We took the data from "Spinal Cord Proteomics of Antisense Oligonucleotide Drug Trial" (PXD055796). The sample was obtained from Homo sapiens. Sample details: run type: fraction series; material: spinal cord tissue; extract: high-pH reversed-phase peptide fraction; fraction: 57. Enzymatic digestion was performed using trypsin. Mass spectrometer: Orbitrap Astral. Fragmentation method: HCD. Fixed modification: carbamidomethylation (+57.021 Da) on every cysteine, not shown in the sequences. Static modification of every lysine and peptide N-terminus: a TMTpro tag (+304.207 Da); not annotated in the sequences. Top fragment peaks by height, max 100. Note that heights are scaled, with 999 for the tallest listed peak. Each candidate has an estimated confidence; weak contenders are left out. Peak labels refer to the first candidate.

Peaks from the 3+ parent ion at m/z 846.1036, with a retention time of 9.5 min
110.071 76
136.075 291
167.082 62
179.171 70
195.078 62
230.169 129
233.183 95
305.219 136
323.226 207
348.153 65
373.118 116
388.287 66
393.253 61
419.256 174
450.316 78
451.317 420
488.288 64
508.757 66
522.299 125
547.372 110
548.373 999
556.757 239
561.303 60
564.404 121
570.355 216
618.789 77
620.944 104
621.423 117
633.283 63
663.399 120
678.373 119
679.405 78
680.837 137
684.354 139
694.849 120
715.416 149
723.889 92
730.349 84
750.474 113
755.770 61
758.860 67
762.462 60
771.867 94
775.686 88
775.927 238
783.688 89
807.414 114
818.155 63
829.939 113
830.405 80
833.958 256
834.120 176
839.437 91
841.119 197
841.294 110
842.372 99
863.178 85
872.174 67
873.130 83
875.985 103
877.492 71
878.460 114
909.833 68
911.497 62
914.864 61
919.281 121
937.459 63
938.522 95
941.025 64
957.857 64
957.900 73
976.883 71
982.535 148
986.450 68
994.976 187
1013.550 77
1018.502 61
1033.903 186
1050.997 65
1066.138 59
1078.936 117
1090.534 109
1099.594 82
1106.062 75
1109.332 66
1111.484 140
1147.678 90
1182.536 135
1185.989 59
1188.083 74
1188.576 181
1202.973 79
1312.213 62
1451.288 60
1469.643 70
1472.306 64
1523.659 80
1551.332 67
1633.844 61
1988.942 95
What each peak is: none
Best candidate: no peptide assigned